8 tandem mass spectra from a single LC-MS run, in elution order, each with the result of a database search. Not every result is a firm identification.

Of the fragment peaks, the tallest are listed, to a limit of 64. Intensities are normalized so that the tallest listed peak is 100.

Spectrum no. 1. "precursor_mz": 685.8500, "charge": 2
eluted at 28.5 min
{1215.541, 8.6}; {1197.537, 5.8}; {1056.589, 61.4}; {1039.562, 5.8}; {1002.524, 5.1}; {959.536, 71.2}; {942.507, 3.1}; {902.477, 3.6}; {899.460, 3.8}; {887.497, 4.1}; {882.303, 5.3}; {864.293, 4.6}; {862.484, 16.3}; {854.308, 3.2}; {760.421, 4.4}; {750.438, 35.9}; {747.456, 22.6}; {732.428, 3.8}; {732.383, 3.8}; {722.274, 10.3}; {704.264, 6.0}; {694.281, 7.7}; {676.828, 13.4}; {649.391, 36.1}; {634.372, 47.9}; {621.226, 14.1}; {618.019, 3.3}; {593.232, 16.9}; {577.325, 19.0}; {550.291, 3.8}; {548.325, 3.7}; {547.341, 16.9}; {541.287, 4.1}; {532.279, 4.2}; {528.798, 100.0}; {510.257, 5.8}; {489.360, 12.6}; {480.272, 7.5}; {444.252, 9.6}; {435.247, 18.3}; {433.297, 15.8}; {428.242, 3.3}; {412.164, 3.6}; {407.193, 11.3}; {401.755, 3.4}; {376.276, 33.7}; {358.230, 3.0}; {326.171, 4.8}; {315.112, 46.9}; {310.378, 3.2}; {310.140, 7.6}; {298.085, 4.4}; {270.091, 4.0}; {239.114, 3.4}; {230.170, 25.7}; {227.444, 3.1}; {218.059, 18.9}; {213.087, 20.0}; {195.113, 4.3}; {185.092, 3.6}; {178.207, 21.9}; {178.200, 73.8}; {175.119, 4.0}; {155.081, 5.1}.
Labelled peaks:
| m/z | ion |
|---|---|
| 155.081 | internal-GP |
| 185.092 | internal-PD-CO |
| 195.113 | internal-PP |
| 213.087 | internal-PD |
| 218.059 | b(2) |
| 230.170 | cleaved tag |
| 310.140 | internal-PPD |
| 315.112 | b(3) |
| 326.171 | internal-PDI |
| 376.276 | y(1) |
| 407.193 | internal-PPPD |
| 412.164 | b(4) |
| 433.297 | y(2) |
| 480.272 | y(7)²⁺ |
| 510.257 | internal-PPDIS |
| 528.798 | y(8)²⁺ |
| 547.341 | y(3) |
| 577.325 | y(9)²⁺ |
| 634.372 | y(4) |
| 747.456 | y(5) |
| 862.484 | y(6) |
| 942.507 | y(7)-NH3 |
| 959.536 | y(7) |
| 1039.562 | y(8)-NH3 |
| 1056.589 | y(8) |
First choice: C(+57.02)GPPPDISNGK(+229.16) (prob. 99%)

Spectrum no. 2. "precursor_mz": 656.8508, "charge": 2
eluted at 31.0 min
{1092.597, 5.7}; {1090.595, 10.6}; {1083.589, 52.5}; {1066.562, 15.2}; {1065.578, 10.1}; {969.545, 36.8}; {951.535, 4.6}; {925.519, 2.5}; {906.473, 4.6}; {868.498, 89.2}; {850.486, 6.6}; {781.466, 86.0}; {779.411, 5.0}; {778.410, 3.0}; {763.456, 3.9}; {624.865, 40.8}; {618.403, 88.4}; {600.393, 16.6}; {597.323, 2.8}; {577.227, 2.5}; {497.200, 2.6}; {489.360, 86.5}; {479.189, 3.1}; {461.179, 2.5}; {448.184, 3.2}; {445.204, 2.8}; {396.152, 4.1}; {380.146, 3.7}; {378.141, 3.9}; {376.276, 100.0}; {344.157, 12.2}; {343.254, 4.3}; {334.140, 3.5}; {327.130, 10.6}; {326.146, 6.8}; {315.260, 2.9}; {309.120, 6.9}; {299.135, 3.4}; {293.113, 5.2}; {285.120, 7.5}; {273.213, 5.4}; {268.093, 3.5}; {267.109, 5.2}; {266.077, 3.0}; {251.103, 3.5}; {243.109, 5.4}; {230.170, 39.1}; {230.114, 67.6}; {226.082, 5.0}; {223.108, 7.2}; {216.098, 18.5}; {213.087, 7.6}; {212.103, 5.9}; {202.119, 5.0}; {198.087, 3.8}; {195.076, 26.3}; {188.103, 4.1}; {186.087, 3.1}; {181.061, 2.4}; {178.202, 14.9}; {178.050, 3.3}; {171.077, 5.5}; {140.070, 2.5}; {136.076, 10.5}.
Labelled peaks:
| m/z | ion |
|---|---|
| 136.076 | immonium Y |
| 188.103 | internal-NT-CO |
| 198.087 | internal-NT-H2O |
| 202.119 | a(2) |
| 212.103 | b(2)-H2O |
| 213.087 | b(2)-NH3 |
| 216.098 | internal-NT |
| 223.108 | internal-SY-CO |
| 230.114 | b(2) |
| 230.170 | cleaved tag |
| 243.109 | internal-QN |
| 251.103 | internal-SY |
| 293.113 | internal-YE |
| 326.146 | b(3)-H2O |
| 327.130 | b(3)-NH3 |
| 344.157 | b(3) |
| 376.276 | y(1) |
| 380.146 | internal-SYE |
| 445.204 | b(4) |
| 489.360 | y(2) |
| 597.323 | y(8)-H2O²⁺ |
| 600.393 | y(3)-H2O |
| 618.403 | y(3) |
| 763.456 | y(4)-H2O |
| 781.466 | y(4) |
| 850.486 | y(5)-H2O |
| 868.498 | y(5) |
| 951.535 | y(6)-H2O |
| 969.545 | y(6) |
| 1065.578 | y(7)-H2O |
| 1066.562 | y(7)-NH3 |
| 1083.589 | y(7) |
First choice: TQNTSYEIK(+229.16) (prob. 99%)

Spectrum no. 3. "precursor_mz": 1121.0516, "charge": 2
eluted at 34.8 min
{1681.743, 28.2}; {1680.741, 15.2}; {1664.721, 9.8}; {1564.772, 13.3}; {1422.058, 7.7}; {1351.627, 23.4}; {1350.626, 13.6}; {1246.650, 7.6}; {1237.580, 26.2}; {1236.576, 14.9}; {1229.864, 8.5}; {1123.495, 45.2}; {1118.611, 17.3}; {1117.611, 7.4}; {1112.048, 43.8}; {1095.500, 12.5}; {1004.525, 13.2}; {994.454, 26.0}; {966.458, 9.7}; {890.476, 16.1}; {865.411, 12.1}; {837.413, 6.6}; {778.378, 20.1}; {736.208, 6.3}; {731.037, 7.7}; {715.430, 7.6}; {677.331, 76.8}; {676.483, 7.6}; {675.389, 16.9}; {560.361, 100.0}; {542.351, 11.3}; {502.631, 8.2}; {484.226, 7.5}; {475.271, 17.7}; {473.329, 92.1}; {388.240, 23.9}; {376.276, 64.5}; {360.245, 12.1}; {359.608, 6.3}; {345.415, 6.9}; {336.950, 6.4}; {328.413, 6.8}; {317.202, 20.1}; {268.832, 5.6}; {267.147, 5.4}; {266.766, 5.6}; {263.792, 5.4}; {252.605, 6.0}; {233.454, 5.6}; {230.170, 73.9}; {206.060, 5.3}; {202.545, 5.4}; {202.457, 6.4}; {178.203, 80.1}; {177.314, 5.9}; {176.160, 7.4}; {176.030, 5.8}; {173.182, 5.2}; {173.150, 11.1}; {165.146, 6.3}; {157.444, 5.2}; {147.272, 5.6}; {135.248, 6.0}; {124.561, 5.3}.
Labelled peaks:
| m/z | ion |
|---|---|
| 230.170 | cleaved tag |
| 317.202 | b(1) |
| 360.245 | a(2) |
| 376.276 | y(1) |
| 388.240 | b(2) |
| 473.329 | y(2) |
| 475.271 | b(3) |
| 542.351 | y(3)-H2O |
| 560.361 | y(3) |
| 675.389 | y(4) |
| 677.331 | b(5) |
| 778.378 | b(6) |
| 837.413 | a(7) |
| 865.411 | b(7) |
| 890.476 | y(6) |
| 966.458 | a(8) |
| 994.454 | b(8) |
| 1004.525 | y(7) |
| 1095.500 | a(9) |
| 1117.611 | y(8) |
| 1118.611 | y(8) 13C |
| 1123.495 | b(9) |
| 1236.576 | b(10) |
| 1237.580 | b(10) 13C |
| 1246.650 | y(9) |
| 1350.626 | b(11) |
| 1351.627 | b(11) 13C |
| 1680.741 | b(14) |
| 1681.743 | b(14) 13C |
First choice: (+229.16)-SASSDTSEELNSQDSPK(+229.16) with an M+1 precursor (prob. 99%)
Protein: Na(+)/H(+) exchange regulatory cofactor NHE-RF1 (Nherf1, P70441); Position in protein: 283-299

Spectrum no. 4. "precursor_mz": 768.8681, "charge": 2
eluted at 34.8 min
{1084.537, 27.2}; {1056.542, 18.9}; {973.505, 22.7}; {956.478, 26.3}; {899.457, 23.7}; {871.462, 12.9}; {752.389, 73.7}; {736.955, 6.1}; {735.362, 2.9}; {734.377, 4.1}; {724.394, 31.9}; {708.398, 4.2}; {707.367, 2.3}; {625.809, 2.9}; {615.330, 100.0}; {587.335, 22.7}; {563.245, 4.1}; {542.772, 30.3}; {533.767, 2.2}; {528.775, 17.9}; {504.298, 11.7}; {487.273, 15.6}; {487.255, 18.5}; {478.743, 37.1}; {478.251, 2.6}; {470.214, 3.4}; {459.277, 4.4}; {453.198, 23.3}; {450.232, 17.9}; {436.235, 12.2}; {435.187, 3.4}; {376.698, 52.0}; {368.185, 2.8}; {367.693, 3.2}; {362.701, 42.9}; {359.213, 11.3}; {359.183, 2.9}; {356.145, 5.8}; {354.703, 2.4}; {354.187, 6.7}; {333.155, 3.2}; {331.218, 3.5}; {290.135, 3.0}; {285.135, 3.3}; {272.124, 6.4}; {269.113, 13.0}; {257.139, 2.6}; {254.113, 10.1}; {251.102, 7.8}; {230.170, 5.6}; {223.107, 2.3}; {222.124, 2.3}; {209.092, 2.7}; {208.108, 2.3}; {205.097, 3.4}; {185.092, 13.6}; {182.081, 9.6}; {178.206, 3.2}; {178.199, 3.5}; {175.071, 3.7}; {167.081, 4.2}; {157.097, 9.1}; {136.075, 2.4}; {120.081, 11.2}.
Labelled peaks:
| m/z | ion |
|---|---|
| 120.081 | immonium F |
| 136.075 | immonium Y |
| 157.097 | internal-PS-CO |
| 167.081 | internal-PS-H2O |
| 175.071 | internal-SS |
| 182.081 | y(1) |
| 185.092 | internal-PS |
| 205.097 | internal-FG |
| 230.170 | cleaved tag |
| 251.102 | y(2)-H2O |
| 254.113 | internal-PSS-H2O |
| 257.139 | internal-HF-CO |
| 269.113 | y(2) |
| 272.124 | internal-PSS |
| 285.135 | internal-HF |
| 331.218 | a(1) |
| 333.155 | internal-FGQ |
| 356.145 | y(3) |
| 359.213 | b(1) |
| 435.187 | y(4)-H2O |
| 450.232 | b(5)²⁺ |
| 453.198 | y(4) |
| 459.277 | a(2) |
| 470.214 | internal-QHFG |
| 478.743 | b(6)²⁺ |
| 487.273 | b(2) |
| 533.767 | b(7)-H2O²⁺ |
| 542.772 | b(7)²⁺ |
| 563.245 | y(5)-H2O |
| 587.335 | a(3) |
| 615.330 | b(3) |
| 625.809 | b(9)-H2O²⁺ |
| 724.394 | a(4) |
| 734.377 | b(4)-H2O |
| 735.362 | b(4)-NH3 |
| 752.389 | b(4) |
| 871.462 | a(5) |
| 899.457 | b(5) |
| 956.478 | b(6) |
| 1056.542 | a(7) |
| 1084.537 | b(7) |
First choice: (+229.16)-EQQHFGQPSSY (prob. 99%)
Protein: Kynurenine--oxoglutarate transaminase 1 (Kyat1, Q8BTY1); Position in protein: 295-305; Peptide ends: one end was not made by the enzyme

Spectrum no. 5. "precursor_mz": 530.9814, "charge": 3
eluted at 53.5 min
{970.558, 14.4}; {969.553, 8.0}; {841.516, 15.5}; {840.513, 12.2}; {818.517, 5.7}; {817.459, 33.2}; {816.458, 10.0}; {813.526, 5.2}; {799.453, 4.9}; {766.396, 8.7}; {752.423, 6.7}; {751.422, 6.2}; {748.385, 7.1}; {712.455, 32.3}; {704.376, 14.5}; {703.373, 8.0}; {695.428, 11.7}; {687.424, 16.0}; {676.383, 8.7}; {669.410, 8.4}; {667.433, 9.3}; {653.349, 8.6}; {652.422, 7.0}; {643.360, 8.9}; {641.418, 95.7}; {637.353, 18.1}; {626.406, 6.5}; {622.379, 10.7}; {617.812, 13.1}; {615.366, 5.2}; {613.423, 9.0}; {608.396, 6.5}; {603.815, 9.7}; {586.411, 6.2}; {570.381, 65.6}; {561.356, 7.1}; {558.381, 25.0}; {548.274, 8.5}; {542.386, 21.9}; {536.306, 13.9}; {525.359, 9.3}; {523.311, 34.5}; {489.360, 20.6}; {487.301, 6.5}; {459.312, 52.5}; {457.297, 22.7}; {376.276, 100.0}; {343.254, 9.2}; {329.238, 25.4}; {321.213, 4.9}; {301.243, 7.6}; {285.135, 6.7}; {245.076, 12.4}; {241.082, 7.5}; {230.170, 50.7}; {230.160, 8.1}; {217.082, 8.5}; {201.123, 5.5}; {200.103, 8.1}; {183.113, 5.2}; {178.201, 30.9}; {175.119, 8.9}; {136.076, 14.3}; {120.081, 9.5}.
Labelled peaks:
| m/z | ion |
|---|---|
| 230.170 | cleaved tag |
| 343.254 | b(1) |
| 376.276 | y(1) |
| 457.297 | b(3) |
| 459.312 | y(2)-CH4SO |
| 523.311 | y(2) |
| 542.386 | a(4) |
| 558.381 | y(3)-CH4SO |
| 570.381 | b(4) |
| 613.423 | a(5) |
| 622.379 | y(3) |
| 641.418 | b(5) |
| 687.424 | y(4)-CH4SO |
| 712.455 | b(6) |
| 751.422 | y(4) |
| 840.513 | b(7) |
| 969.553 | b(8) |
First choice: (+229.16)-IGGLAAQEVM(+15.99)K(+229.16) (prob. 99%)
Protein: Ubiquitin-like modifier-activating enzyme 1 (Uba1, Q02053); Position in protein: 401-411; Peptide ends: one end was not made by the enzyme

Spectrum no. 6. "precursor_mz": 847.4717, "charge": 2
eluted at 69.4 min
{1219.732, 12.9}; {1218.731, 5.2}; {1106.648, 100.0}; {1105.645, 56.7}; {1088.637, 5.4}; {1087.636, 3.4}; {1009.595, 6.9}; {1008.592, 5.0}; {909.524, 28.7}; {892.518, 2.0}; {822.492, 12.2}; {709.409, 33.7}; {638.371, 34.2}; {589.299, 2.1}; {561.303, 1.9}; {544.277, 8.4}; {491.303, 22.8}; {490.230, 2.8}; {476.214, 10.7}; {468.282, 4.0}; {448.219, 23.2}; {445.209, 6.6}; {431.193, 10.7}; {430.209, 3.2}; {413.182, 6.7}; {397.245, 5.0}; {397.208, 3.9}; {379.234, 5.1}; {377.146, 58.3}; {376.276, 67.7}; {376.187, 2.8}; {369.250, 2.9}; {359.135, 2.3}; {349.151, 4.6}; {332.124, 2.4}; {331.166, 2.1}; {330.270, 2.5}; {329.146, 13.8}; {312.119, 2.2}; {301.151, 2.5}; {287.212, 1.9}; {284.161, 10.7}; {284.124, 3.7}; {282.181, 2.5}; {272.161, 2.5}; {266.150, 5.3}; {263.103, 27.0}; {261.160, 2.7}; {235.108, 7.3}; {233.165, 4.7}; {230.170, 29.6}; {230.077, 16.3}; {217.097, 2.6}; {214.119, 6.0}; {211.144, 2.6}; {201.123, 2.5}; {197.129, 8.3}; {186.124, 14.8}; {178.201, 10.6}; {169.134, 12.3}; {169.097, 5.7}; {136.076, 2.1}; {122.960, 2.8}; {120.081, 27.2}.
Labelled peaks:
| m/z | ion |
|---|---|
| 120.081 | immonium F |
| 169.134 | internal-PV-CO |
| 186.124 | internal-NV-CO |
| 197.129 | internal-PV |
| 201.123 | internal-SL |
| 211.144 | internal-LP |
| 214.119 | internal-NV |
| 230.077 | internal-DN |
| 230.170 | cleaved tag |
| 235.108 | a(2) |
| 263.103 | b(2) |
| 266.150 | internal-PVS-H2O |
| 272.161 | internal-SLA |
| 284.161 | internal-PVS |
| 329.146 | internal-DNV |
| 349.151 | a(3) |
| 359.135 | b(3)-H2O |
| 376.276 | y(1) |
| 377.146 | b(3) |
| 397.245 | internal-LPVS |
| 448.219 | a(4) |
| 468.282 | internal-PVSLA |
| 476.214 | b(4) |
| 491.303 | y(2) |
| 561.303 | a(5) |
| 589.299 | b(5) |
| 638.371 | y(3) |
| 709.409 | y(4) |
| 822.492 | y(5) |
| 909.524 | y(6) |
| 1008.592 | y(7) |
| 1087.636 | y(8)-H2O |
| 1105.645 | y(8) |
| 1218.731 | y(9) |
First choice: FDNVLPVSLAFDK(+229.16) (prob. 99%)
Protein: Ubiquitin-like modifier-activating enzyme ATG7 (Atg7, Q9D906); Position in protein: 628-640

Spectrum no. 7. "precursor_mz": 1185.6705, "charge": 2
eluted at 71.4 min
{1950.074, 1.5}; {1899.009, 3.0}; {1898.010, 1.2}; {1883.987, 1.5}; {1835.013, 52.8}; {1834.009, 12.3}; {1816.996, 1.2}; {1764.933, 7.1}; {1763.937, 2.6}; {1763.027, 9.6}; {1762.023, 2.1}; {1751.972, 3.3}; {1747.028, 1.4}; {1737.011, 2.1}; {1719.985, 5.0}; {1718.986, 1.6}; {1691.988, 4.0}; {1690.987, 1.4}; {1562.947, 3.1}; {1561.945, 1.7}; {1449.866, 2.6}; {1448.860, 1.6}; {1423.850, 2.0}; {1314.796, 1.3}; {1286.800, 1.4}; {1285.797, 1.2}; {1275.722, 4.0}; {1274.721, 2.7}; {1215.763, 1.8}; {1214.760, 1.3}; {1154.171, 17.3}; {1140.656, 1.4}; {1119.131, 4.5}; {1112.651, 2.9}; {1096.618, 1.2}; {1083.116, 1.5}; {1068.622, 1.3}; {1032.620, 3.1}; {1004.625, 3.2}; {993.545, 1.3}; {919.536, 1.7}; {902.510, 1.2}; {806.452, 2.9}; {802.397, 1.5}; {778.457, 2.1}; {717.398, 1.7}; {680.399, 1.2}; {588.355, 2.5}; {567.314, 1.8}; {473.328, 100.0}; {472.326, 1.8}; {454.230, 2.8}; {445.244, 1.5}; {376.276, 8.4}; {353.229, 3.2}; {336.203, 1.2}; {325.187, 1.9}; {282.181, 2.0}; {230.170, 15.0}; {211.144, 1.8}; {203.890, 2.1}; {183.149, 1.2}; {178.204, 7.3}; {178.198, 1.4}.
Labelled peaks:
| m/z | ion |
|---|---|
| 230.170 | cleaved tag |
| 282.181 | internal-PLA |
| 325.187 | internal-PLN |
| 353.229 | b(3)-CH4SO |
| 376.276 | y(1) |
| 445.244 | internal-PLAY |
| 454.230 | internal-PLNE |
| 473.328 | y(2) |
| 567.314 | internal-PLNEL |
| 588.355 | y(3) |
| 680.399 | b(12)-H2O²⁺ |
| 717.398 | y(4) |
| 806.452 | b(7)-CH4SO |
| 919.536 | b(8)-CH4SO |
| 993.545 | y(6) |
| 1032.620 | b(9)-CH4SO |
| 1068.622 | a(9) |
| 1096.618 | b(9) |
| 1274.721 | y(9) |
| 1275.722 | y(9) 13C |
| 1718.986 | b(15)-CH4SO |
| 1834.009 | b(16)-CH4SO |
| 1898.010 | b(16) |
First choice: M(+15.99)LRPLNELLPLAYIEDPK(+229.16) (prob. 75%) or anything else (prob. 25%)

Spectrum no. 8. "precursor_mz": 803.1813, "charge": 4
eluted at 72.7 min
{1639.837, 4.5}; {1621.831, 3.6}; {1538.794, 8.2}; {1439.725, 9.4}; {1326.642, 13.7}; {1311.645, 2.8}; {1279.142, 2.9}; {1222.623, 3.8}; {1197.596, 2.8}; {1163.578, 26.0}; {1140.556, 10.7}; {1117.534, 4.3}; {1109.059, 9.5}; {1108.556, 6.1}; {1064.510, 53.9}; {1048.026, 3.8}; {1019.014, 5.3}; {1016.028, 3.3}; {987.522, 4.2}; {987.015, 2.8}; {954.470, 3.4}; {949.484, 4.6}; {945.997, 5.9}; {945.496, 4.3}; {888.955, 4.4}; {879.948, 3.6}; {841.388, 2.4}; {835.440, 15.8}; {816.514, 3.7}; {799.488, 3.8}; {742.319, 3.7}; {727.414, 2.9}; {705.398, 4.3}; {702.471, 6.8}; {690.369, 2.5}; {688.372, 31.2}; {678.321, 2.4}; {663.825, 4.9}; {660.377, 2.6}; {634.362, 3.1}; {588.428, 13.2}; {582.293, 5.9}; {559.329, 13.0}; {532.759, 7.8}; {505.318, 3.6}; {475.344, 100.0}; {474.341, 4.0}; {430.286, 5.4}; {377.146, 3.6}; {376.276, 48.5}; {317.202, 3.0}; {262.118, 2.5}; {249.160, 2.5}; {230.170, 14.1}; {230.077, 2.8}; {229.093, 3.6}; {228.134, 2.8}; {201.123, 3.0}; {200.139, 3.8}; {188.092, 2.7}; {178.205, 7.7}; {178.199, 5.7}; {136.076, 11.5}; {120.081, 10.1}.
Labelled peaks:
| m/z | ion |
|---|---|
| 120.081 | immonium F |
| 136.076 | immonium Y |
| 200.139 | internal-LN-CO |
| 201.123 | internal-VT |
| 228.134 | internal-LN |
| 229.093 | internal-NN |
| 230.077 | internal-ND |
| 230.170 | cleaved tag |
| 262.118 | internal-FN |
| 317.202 | b(1) |
| 376.276 | y(1) |
| 377.146 | internal-FND |
| 430.286 | b(2) |
| 475.344 | y(2) |
| 559.329 | b(3) |
| 588.428 | y(3) |
| 660.377 | a(4) |
| 688.372 | b(4) |
| 702.471 | y(4) |
| 799.488 | y(5)-NH3 |
| 816.514 | y(5) |
| 835.440 | b(5) |
| 879.948 | b(13)-H2O²⁺ |
| 888.955 | b(13)²⁺ |
| 945.496 | b(14)²⁺ |
| 945.997 | b(14)²⁺ 13C |
| 949.484 | b(6) |
| 1019.014 | b(15)²⁺ |
| 1064.510 | b(7) |
| 1140.556 | b(18)²⁺ |
| 1163.578 | b(8) |
| 1326.642 | b(9) |
| 1439.725 | b(10) |
| 1538.794 | b(11) |
| 1621.831 | b(12)-H2O |
| 1639.837 | b(12) |
First choice: (+229.16)-SLEEFNDVYLVTHLM(+15.99)GADLNNIVK(+229.16) with an M+1 precursor (prob. 99%)
Protein: Mitogen-activated protein kinase 14 (Mapk14, P47811); Position in protein: 95-118

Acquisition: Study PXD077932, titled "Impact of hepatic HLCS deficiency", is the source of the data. The biological material was derived from Mus musculus. Experimental condition: run type: fraction series; material: liver; genotype: Hlcs floxed; time: 24 h fasted; tmt mix: eGFP-injected control and iCre-injected Hlcs liver knockout; fraction: 7. Enzyme used for proteolysis: trypsin. The measurements used Orbitrap Fusion Lumos as the mass spectrometer and HCD for fragmentation.